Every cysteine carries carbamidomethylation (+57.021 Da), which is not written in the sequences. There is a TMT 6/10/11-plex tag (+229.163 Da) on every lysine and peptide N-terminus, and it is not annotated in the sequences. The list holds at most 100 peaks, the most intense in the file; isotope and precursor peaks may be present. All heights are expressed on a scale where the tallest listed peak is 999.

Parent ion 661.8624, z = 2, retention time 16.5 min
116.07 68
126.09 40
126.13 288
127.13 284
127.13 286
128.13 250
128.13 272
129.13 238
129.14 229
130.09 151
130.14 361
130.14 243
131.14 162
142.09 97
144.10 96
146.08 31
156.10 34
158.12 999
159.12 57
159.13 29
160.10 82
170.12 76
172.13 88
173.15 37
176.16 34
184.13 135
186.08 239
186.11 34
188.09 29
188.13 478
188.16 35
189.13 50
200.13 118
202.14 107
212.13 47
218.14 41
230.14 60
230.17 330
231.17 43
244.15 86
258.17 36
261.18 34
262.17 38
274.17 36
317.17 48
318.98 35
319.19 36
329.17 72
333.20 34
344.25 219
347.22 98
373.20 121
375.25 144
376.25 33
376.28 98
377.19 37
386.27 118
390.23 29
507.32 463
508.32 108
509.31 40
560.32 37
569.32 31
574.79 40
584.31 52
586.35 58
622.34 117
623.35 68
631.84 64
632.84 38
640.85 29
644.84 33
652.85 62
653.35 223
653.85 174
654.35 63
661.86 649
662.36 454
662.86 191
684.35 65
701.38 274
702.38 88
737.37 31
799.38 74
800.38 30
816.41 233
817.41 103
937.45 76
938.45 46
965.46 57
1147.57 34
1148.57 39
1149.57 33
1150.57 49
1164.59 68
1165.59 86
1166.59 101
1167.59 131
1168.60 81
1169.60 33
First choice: RAEDDMK
Certainty: 90%
Calculated monoisotopic mass: 1321.7066 Da
Cleavages seen: 5 of 6
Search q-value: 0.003
Precursor neutral mass: 1321.710 Da
Stretches of unproven order: A2-E3
Labelled peaks: 376.28 is y1, 507.32 is y2, 622.34 is y3, 737.37 is y4, 937.45 is y6, 386.27 is b1, 586.35 is b3, 701.38 is b4, 816.41 is b5, 569.32 is b3-NH3, 684.35 is b4-NH3, 799.38 is b5-NH3, 652.85 is prec-H2O(2+), 653.35 is prec-NH3(2+), 661.86 is prec(2+), 230.17 is cleaved tag, 126.13 is tag reporter, 127.13 is tag reporter, 127.13 is tag reporter, 128.13 is tag reporter, 128.13 is tag reporter, 129.13 is tag reporter, 129.14 is tag reporter, 130.14 is tag reporter, 130.14 is tag reporter, 131.14 is tag reporter, 231.17 is cleaved tag iso1, 508.32 is y2 iso1, 623.35 is y3 iso1, 653.85 is prec-NH3(2+) iso1, 654.35 is prec-NH3(2+) iso2, 662.36 is prec(2+) iso1, 662.86 is prec(2+) iso2, 702.38 is b4 iso1, 800.38 is b5-NH3 iso1, 817.41 is b5 iso1, 938.45 is y6 iso1

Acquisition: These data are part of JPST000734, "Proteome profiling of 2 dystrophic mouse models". This one is from Mus musculus. Conditions of this sample: strain: C57BL/6 background; material: tibialis anterior muscle; health: mixed: healthy and Duchenne muscular dystrophy models; time: 80 weeks of age; multiplexed genotypes: wild type, mdx, mdx52 (3 mice each); fraction: IEF fraction 51. Proteolysis was carried out with trypsin. Precursors were fragmented using HCD; instrument: Q Exactive.